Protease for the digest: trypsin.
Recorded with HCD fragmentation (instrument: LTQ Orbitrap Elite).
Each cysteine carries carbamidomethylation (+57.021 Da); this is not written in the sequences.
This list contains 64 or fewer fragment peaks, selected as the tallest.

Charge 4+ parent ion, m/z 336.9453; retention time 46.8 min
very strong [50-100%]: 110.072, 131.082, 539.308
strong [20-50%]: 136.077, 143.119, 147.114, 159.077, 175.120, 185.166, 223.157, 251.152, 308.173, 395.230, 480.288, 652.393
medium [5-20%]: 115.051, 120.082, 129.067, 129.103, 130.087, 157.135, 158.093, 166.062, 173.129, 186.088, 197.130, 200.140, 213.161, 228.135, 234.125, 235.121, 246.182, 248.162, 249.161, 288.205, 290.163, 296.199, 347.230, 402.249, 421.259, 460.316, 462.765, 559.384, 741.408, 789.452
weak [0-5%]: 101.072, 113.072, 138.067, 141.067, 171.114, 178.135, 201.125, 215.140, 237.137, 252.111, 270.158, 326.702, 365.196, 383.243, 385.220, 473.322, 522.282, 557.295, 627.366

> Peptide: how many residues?
A total of 13 residues.

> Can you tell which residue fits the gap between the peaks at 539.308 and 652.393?
Here the gap is 113.085, a match for leucine or isoleucine (L/I) with its residue mass of 113.084.

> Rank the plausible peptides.
SAGGIGLHIHNIR
Match confidence: very strong, 99%

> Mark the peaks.
internal AG-CO = 101.072 | Imm-H = 110.072 | internal GG = 115.051 | internal AG = 129.067 | a2 = 131.082 | b2-H2O = 141.067 | internal GI-CO = 143.119 | y1-NH3 = 158.093 | b2 = 159.077 | internal GI = 171.114 | y1 = 175.120 | internal AGG = 186.088 | internal NI-CO = 200.140 | internal LH-CO = 223.157 | internal NI = 228.135 | internal LH = 251.152 | internal HN = 252.111 | y4(2+) = 270.158 | y2 = 288.205 | internal GLH = 308.173 | y5(2+) = 326.702 | internal IHN = 365.196 | y3-NH3 = 385.220 | y6(2+) = 395.230 | y3 = 402.249 | internal IGLH = 421.259 | y8(2+) = 480.288 | y4-NH3 = 522.282 | y4 = 539.308 | y5 = 652.393 | y6 = 789.452

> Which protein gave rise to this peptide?
Ribonucleoside-diphosphate reductase (RNR1, Q5A0N3), residues 244 to 256.

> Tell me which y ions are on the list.
y1, y2, y3, y4, y5, y6 and y8.